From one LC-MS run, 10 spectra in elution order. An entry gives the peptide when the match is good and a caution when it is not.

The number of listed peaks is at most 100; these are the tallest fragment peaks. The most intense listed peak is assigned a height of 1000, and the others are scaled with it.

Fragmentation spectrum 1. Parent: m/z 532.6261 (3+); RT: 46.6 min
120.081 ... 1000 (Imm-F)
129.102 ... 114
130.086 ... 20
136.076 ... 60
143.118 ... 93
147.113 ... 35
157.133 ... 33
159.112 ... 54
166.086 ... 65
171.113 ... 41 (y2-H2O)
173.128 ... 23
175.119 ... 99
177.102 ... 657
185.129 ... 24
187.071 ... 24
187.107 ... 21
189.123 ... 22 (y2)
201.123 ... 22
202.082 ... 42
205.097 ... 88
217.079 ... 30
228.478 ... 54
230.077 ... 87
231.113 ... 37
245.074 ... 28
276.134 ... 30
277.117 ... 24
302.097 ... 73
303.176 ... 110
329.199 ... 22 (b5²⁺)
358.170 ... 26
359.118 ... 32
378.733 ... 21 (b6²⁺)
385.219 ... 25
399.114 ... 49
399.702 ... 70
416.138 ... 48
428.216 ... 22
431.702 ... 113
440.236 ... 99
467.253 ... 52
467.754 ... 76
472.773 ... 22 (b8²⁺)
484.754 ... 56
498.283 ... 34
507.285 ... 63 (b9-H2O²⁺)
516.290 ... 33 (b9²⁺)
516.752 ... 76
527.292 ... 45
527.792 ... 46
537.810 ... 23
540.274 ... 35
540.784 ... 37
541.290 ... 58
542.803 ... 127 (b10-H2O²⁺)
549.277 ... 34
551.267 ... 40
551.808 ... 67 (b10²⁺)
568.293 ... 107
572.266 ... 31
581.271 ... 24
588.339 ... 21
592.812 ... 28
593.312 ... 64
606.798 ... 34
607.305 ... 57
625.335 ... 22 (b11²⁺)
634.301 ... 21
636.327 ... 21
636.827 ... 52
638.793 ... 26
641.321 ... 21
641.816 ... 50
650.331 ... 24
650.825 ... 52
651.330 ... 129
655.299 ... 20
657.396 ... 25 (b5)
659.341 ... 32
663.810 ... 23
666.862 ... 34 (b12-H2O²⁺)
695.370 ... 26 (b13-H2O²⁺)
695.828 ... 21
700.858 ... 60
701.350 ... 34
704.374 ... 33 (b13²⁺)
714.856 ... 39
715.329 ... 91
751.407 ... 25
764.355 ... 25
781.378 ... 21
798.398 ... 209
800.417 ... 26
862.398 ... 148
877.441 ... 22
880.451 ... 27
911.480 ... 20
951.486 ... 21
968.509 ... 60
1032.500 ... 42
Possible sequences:
* HRLIHVTSSAFTGLG	firm, 99%
Theoretical neutral mass: 1594.8580 Da | Precursor error: -0.9 ppm | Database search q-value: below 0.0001 | Protein: Unconventional myosin-XIX (MYO19, Q96H55) | Residues: 956-970 | Residues whose order the peaks leave open: H1-H5, T7-S8, T12-G13, L14-G15
Probable second peptide in the scan: GFNDEGIFM(ox)QHQR, charge 3, m/z 532.24; its peaks: 175.119 (y1); 205.097 (b2); 303.176 (y2); 440.236 (y3); 568.293 (y4); 715.329 (y5); 862.398 (y6); 1032.500 (y8)

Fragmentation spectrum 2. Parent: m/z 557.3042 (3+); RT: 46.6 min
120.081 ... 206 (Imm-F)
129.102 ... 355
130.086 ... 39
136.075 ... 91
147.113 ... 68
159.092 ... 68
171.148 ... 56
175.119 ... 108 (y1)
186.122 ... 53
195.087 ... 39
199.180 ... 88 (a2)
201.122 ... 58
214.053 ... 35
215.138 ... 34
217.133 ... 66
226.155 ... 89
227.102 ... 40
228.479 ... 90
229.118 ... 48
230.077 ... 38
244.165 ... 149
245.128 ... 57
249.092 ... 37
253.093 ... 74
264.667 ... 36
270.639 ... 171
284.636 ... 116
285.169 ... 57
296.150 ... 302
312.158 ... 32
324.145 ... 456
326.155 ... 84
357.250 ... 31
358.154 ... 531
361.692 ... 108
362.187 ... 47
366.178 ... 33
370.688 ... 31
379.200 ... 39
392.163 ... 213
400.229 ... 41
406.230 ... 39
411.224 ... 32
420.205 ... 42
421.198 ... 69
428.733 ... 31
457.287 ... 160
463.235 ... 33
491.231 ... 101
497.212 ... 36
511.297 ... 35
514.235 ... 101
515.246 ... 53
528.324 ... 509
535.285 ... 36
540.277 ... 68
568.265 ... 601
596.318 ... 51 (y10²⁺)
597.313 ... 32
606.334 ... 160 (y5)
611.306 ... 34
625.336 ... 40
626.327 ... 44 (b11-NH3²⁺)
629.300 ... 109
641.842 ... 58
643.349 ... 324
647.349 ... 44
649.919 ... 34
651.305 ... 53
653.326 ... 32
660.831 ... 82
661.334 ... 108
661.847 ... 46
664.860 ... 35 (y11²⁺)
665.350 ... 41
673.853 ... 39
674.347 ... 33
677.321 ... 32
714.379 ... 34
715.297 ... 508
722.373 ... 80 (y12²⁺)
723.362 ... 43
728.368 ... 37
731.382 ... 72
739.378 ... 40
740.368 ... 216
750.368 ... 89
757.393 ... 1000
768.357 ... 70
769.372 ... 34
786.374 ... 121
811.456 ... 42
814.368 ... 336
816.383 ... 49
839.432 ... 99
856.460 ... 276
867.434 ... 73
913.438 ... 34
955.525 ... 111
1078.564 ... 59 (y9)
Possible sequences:
* LIDHLENTKGFNLR	good, 90%
Theoretical neutral mass: 1668.8948 Da | Precursor error: -2.4 ppm | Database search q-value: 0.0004 | Protein: Probable ATP-dependent RNA helicase DDX47 (DDX47, Q9H0S4) | Residues: 153-166 | Residues whose order the peaks leave open: E6-K9, G10-L13
Probable second peptide in the scan: HWPFM(ox)VVNDAGRPK, charge 3, m/z 557.28; its peaks: 147.113 (y1); 244.165 (y2); 324.145 (b2); 421.198 (b3); 457.287 (y4); 528.324 (y5); 568.265 (b4); 643.349 (y6); 715.297 (b5); 757.393 (y7); 814.368 (b6); 856.460 (y8); 913.438 (b7); 955.525 (y9)

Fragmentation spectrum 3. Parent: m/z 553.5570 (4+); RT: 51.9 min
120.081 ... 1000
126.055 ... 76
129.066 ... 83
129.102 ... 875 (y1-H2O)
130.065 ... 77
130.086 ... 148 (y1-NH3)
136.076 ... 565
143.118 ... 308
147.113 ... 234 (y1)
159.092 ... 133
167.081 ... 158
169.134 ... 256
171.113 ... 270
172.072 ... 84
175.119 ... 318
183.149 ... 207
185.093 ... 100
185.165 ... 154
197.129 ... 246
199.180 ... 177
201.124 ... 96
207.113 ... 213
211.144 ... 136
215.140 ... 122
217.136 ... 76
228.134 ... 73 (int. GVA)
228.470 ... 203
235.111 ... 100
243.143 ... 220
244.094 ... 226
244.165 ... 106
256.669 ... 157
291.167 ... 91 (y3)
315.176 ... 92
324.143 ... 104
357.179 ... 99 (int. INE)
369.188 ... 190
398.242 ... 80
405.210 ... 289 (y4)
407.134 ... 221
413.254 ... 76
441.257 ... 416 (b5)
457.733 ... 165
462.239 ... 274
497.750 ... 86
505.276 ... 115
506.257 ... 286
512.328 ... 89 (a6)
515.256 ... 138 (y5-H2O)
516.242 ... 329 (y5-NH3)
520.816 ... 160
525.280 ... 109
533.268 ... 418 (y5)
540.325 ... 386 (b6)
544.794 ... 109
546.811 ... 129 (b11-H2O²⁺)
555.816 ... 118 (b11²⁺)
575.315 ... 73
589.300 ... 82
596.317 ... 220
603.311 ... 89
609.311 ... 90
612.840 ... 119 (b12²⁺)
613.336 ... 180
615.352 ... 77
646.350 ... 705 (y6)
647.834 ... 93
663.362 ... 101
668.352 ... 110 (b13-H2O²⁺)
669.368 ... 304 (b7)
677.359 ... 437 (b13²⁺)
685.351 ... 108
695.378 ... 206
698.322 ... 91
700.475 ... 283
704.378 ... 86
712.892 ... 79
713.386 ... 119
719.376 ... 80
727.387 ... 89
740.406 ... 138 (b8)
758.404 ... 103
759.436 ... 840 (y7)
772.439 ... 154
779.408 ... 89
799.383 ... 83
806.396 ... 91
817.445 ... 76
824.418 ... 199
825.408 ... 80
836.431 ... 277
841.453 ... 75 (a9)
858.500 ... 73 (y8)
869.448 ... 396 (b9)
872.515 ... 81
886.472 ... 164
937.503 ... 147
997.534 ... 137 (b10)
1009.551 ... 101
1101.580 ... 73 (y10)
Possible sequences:
* GRGVAVEAEKINEVLIQNGSK	firm, 99%
Theoretical neutral mass: 2210.2019 Da | Precursor error: -1.4 ppm | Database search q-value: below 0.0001 | Protein: DNA polymerase theta (POLQ, O75417) | Residues: 1158-1178 | Residues whose order the peaks leave open: G1-A5, G19-S20

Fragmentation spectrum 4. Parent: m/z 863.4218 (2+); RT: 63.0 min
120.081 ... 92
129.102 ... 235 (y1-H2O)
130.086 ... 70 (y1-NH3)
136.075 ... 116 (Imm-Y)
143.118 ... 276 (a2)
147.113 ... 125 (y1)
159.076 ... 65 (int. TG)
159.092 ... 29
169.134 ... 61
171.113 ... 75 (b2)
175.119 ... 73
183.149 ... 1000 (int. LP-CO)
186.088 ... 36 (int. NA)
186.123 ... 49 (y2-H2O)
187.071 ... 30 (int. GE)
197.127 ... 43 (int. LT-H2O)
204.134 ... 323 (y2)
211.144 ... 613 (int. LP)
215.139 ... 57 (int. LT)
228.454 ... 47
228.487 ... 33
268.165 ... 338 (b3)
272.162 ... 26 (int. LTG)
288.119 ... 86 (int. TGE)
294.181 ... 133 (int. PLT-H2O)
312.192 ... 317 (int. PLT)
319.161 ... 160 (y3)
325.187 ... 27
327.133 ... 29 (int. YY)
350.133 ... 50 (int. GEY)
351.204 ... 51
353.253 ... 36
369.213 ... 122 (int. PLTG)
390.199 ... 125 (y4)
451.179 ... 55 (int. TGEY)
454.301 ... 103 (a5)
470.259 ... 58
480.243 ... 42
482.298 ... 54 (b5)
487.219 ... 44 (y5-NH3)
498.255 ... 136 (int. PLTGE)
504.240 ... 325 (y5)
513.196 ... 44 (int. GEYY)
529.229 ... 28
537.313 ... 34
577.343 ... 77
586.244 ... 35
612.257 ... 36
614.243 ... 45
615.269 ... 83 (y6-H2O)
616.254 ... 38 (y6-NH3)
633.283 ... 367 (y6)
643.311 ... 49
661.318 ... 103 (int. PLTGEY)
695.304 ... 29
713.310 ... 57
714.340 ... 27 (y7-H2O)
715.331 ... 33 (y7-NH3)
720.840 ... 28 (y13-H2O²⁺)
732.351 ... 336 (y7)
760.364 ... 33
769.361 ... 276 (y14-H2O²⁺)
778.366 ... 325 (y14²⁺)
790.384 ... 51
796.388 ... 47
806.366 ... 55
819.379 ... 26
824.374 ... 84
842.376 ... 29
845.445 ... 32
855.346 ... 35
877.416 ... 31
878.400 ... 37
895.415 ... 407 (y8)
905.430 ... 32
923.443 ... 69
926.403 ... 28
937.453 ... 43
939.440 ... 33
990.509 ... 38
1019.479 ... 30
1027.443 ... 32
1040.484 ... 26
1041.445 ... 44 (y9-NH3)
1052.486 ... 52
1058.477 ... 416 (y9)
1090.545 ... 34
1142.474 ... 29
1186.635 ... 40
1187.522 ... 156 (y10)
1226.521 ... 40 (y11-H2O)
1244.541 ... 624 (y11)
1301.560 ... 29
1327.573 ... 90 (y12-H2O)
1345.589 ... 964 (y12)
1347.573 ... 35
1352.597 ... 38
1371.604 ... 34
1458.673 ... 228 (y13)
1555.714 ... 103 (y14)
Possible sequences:
* GLPLTGEYYVENADGK	firm, 99%
Theoretical neutral mass: 1724.8257 Da | Precursor error: +1.9 ppm | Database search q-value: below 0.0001 | Protein: BCL-6 corepressor (BCOR, Q6W2J9) | Residues: 1376-1391 | Residues whose order the peaks leave open: G1-L2

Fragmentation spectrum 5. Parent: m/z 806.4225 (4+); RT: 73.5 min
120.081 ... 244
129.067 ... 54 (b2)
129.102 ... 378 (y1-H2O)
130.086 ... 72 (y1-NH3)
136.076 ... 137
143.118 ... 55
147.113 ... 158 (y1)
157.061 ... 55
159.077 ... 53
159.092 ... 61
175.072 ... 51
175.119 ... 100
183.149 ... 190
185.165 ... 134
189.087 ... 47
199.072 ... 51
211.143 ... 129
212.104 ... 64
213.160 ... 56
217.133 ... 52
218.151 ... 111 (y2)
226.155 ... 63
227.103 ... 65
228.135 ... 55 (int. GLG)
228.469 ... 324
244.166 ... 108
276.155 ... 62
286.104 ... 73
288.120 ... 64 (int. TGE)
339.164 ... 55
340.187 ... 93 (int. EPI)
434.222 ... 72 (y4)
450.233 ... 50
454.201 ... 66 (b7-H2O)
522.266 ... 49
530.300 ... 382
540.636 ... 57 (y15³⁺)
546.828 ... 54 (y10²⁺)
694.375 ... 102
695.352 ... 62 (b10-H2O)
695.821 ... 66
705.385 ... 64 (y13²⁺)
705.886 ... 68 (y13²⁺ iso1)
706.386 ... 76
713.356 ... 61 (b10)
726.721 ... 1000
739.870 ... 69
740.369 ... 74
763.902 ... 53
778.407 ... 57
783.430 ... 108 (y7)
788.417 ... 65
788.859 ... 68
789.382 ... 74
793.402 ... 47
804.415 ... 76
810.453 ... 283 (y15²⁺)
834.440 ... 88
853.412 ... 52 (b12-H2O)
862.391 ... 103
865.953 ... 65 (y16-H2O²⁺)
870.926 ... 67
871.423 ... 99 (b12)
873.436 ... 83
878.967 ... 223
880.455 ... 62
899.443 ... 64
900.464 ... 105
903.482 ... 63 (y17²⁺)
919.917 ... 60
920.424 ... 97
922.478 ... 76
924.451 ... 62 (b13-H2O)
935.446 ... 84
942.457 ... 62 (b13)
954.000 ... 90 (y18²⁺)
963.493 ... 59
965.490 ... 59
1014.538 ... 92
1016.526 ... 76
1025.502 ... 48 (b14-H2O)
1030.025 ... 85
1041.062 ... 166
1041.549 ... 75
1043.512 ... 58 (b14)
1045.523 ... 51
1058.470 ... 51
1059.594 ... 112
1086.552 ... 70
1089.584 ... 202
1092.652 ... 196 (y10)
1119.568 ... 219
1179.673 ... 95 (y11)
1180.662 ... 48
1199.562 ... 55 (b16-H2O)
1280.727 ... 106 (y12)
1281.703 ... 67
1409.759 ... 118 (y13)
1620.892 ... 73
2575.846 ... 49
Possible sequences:
* AGSGAGAAGLGTATSSVTGEPIETSPVIHLVTDAK	good, 90%
Theoretical neutral mass: 3221.6416 Da | Precursor error: +6.0 ppm | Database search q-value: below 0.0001 | Protein: Transcription factor E4F1 (E4F1, Q66K89) | Residues: 294-328 | Residues whose order the peaks leave open: A1-G2, S3-L10, G11-T12, S15-V17, G19-E20, P21-I22, P26-I28, H29-V31, T32-D33
Probable second peptide in the scan: KLPPGGIPGIDLSDPKQLAEFAR, charge 3, m/z 807.12; its peaks: 175.119 (y1); 522.266 (y4); 706.386 (y6); 834.440 (y7); 1059.594 (y9)

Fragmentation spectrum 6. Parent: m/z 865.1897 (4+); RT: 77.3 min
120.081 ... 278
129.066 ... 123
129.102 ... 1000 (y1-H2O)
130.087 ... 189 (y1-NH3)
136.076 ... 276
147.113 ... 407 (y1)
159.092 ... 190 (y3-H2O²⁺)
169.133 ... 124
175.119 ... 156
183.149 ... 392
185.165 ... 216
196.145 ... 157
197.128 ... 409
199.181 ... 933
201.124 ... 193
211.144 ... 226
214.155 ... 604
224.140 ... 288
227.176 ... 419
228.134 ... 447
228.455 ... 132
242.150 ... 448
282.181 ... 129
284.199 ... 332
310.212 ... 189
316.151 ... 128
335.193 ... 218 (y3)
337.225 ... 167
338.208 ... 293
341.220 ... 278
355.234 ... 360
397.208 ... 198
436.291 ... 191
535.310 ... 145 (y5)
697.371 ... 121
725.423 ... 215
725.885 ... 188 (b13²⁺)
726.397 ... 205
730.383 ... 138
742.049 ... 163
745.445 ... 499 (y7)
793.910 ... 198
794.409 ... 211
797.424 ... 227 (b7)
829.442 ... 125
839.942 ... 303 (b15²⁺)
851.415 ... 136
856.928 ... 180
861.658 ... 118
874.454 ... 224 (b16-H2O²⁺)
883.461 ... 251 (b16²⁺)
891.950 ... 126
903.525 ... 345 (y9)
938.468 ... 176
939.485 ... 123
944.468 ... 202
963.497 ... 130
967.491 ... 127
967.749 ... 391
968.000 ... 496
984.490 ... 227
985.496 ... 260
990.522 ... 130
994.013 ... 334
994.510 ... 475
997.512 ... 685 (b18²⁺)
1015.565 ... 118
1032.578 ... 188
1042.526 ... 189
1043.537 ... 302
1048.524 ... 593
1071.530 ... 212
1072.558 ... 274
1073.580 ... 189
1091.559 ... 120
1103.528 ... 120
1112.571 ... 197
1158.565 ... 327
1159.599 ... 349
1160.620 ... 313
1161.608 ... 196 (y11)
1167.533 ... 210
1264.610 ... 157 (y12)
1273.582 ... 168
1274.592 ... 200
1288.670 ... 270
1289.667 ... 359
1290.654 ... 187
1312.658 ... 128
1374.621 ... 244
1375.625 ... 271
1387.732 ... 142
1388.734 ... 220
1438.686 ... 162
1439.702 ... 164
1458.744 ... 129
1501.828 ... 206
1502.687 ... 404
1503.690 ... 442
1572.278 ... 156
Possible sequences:
* SREPQAKPQLDLSIDSLDLSCEEGTPLSITSK	good, 90%
Theoretical neutral mass: 3456.7294 Da | Precursor error: +0.1 ppm | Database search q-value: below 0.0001 | Protein: Nuclear mitotic apparatus protein 1 (NUMA1, Q14980) | Residues: 1709-1740 | Residues whose order the peaks leave open: S1-K7, P8-S13, I14-D15, L17-D18, L19-S20, G24-T25, P26-L27, S28-I29, T30-S31

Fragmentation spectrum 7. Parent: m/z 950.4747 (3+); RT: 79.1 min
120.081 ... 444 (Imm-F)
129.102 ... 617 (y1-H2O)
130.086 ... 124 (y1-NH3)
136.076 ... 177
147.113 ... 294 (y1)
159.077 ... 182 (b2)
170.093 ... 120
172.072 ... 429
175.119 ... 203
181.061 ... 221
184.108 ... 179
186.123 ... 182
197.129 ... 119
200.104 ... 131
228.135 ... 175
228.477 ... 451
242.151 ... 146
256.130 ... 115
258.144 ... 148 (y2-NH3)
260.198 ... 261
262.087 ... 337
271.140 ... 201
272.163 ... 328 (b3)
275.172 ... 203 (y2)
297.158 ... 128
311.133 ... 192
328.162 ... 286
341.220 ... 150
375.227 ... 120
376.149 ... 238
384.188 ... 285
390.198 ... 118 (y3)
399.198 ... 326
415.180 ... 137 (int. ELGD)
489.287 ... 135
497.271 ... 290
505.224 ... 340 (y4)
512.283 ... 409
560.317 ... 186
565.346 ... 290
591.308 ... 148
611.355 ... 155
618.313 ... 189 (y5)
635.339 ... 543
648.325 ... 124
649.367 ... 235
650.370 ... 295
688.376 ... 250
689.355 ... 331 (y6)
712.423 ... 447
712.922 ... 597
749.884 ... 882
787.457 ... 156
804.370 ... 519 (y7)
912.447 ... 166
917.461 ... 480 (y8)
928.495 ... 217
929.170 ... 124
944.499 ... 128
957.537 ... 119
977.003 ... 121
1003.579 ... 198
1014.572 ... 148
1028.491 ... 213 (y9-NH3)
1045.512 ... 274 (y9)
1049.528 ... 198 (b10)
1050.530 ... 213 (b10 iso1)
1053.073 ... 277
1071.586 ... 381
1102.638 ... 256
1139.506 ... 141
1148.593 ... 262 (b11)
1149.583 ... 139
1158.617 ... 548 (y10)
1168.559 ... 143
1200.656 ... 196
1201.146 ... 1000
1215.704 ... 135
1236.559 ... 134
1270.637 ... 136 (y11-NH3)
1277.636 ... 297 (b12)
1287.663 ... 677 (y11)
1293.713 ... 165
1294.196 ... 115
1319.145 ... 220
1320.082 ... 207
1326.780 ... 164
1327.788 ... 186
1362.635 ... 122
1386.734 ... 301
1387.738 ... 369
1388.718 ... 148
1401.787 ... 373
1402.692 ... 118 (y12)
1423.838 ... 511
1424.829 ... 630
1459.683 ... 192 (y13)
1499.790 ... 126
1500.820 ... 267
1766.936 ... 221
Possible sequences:
* SALFSESQKAVELGDELQIDAIDDQK	firm, 99%
Theoretical neutral mass: 2848.3978 Da | Precursor error: +1.6 ppm | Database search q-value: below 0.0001 | Protein: Chromosome alignment-maintaining phosphoprotein 1 (CHAMP1, Q96JM3) | Residues: 566-591 | Residues whose order the peaks leave open: S1-A2, F4-A10

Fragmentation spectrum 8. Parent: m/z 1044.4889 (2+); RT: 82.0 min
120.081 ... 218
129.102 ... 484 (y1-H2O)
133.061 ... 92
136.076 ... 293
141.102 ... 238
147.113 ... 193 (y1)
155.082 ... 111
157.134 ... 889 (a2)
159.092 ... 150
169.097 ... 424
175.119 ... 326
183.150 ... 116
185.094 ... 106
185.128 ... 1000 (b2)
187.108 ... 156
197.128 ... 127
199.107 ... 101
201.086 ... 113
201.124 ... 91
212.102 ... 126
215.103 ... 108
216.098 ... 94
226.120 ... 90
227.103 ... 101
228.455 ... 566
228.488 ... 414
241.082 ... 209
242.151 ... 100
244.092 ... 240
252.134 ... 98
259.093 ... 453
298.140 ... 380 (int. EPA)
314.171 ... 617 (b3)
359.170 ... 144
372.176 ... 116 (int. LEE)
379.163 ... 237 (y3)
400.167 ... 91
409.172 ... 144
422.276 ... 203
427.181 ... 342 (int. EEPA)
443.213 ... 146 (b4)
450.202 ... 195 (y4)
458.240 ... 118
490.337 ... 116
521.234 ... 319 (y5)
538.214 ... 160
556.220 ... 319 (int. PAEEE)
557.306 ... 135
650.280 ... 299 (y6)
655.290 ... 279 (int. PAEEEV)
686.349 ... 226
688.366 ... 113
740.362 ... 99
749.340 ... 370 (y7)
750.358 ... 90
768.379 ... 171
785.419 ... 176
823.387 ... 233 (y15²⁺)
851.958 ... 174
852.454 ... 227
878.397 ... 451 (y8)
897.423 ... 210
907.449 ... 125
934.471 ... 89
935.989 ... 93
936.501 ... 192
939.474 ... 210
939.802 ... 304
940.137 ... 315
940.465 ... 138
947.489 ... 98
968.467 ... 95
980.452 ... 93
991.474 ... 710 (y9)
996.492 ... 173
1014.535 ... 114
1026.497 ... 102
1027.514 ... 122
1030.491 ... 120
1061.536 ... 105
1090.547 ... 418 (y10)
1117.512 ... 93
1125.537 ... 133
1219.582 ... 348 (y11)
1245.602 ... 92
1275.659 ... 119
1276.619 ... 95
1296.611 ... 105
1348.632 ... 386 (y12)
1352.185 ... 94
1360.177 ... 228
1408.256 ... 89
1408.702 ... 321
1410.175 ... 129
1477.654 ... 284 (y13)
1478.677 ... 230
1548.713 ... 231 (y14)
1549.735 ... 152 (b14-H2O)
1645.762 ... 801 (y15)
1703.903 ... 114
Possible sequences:
* ALEEPAEEEVLEVEAACEK	firm, 99%
Theoretical neutral mass: 2086.9616 Da | Precursor error: +0.8 ppm | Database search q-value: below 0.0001 | Protein: Zinc finger protein 710 (ZNF710, Q8N1W2) | Residues: 75-93 | Residues whose order the peaks leave open: A1-L2, C17-E18

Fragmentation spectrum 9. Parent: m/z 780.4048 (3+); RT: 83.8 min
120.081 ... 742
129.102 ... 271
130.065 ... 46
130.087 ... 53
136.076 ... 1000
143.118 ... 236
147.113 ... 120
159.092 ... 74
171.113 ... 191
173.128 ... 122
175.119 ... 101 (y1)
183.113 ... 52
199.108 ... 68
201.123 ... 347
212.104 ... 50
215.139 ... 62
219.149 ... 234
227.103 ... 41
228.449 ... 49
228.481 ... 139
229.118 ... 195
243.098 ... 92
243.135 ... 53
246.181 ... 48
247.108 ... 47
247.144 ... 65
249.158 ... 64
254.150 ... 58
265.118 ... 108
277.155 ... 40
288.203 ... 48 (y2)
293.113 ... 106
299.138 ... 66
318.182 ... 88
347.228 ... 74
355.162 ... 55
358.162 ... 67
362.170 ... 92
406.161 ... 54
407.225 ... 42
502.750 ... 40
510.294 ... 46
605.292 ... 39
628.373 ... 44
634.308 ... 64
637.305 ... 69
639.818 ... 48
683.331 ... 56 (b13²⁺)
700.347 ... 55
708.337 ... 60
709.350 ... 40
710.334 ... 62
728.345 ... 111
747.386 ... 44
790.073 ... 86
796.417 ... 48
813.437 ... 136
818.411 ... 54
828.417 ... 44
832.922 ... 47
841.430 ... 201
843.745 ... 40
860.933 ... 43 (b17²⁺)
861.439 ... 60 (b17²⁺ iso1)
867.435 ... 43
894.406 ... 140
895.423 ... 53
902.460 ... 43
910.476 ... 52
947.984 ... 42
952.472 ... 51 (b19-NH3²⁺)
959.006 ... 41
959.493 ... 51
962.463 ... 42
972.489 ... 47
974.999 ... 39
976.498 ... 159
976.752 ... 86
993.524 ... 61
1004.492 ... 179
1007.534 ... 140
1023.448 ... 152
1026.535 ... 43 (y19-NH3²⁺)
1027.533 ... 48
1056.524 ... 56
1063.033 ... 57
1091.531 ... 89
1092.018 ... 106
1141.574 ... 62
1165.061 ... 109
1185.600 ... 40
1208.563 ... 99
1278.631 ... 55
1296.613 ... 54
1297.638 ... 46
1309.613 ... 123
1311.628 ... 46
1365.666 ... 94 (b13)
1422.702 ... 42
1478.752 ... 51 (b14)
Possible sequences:
* NGVELPESTHSTLLANGSLMIR	tentative, 60%
Probable second peptide in the scan: GRWPGSSLYYEVEILSHDSTSQLYTVK, charge 4, m/z 779.64; its peaks: 147.113 (y1); 246.181 (y2); 347.228 (y3); 510.294 (y4); 728.345 (b7); 841.430 (b8); 1004.492 (b9); 1141.574 (y10); 1278.631 (y11)

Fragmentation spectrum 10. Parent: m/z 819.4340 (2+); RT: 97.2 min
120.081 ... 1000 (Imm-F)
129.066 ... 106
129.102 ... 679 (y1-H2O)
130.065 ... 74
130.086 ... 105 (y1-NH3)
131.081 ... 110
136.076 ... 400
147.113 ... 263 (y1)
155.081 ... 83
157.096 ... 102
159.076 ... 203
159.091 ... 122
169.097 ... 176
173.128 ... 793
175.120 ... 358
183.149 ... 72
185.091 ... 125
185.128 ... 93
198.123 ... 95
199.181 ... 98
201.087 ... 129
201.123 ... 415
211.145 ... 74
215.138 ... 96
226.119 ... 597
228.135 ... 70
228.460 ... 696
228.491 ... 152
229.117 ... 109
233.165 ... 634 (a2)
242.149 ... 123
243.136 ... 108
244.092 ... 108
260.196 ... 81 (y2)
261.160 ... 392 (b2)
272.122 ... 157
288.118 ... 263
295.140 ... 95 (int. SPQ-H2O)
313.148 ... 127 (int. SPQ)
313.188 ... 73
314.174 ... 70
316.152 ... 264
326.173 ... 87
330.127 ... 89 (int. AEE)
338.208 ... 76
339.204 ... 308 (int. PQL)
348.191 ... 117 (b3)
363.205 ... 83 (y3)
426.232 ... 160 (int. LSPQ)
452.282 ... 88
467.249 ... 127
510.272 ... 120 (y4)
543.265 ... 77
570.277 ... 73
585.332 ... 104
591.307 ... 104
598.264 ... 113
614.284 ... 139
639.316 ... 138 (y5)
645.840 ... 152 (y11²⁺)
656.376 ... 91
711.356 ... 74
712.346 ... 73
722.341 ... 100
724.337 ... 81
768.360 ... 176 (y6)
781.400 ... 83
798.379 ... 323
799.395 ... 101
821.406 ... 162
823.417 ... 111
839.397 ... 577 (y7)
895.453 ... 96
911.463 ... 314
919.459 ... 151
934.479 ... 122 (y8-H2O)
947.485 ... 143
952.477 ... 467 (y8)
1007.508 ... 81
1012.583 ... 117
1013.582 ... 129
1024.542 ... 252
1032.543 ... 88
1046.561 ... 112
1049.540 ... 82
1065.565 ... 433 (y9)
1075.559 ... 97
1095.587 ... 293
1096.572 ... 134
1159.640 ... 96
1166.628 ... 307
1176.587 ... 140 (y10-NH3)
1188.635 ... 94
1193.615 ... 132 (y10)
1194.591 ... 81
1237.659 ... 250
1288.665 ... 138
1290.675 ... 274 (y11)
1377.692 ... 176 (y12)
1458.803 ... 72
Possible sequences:
* FLSPQLIAEEFCLK	firm, 99%
Theoretical neutral mass: 1636.8535 Da | Precursor error: -0.0 ppm | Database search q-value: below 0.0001 | Protein: Serine/threonine-protein kinase Nek1 (NEK1, Q96PY6) | Residues: 265-278 | Residues whose order the peaks leave open: F1-L2
Probable second peptide in the scan: TVDLQDAEEAVELVQYAYFKK, charge 3, m/z 820.42; its peaks: 201.123 (b2); 316.152 (b3); 656.376 (y5); 1046.561 (y8); 1458.803 (y12)

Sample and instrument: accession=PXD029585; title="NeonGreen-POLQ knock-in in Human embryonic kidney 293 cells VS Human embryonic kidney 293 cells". The biological material was derived from Homo sapiens. Nuclear extracts (5 mg) immunoprecipitated with mNeonGreen-Trap magnetic agarose beads, on-bead trypsin/LysC digestion, C18 StageTip desalting; label-free nanoLC-MS/MS on Orbitrap Exploris 480. Experimental condition: strain: HEK-293T; material: nuclear extract; extract: mNeonGreen-Trap immunoprecipitation. Enzyme: trypsin. Spectra were acquired by HCD fragmentation; the instrument was Orbitrap Exploris 480.